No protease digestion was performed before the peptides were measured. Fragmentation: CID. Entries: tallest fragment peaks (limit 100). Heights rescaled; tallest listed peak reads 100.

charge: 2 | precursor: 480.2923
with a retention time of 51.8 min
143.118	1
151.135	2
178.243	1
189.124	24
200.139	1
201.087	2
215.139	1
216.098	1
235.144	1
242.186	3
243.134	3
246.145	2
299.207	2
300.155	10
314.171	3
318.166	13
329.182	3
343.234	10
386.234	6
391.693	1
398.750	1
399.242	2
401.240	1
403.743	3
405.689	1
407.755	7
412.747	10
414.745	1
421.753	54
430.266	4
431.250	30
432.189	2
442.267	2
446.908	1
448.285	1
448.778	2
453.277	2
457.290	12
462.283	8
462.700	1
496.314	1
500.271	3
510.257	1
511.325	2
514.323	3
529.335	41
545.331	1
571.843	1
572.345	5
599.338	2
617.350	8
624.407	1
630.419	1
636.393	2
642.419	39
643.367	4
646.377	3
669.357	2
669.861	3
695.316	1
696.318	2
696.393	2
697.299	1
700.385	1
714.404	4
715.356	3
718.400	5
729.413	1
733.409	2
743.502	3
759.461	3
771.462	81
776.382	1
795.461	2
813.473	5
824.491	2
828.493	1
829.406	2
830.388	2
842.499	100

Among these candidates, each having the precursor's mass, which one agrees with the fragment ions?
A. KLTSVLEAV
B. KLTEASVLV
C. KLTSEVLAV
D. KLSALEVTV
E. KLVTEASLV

Option: A; peptide: KLTSVLEAV.

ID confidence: 99%
Peak assignments:
mz,ion
189.124,y2
215.139,int LT
242.186,b2
243.134,int LE
300.155,y3-H2O
318.166,y3
343.234,b3
386.234,b7^2+
401.240,int LTSV
412.747,b8-H2O^2+
421.753,b8^2+
430.266,b4
431.250,y4
511.325,b5-H2O
529.335,b5
599.338,y6-H2O
617.350,y6
624.407,b6-H2O
642.419,b6
700.385,y7-H2O
718.400,y7
771.462,b7
813.473,y8-H2O
824.491,b8-H2O
842.499,b8
Looks chimeric with: AEITDKLGL/2 at m/z 480.27, with b2 201.087, b3 314.171, y5 545.331, y6 646.377, y7 759.461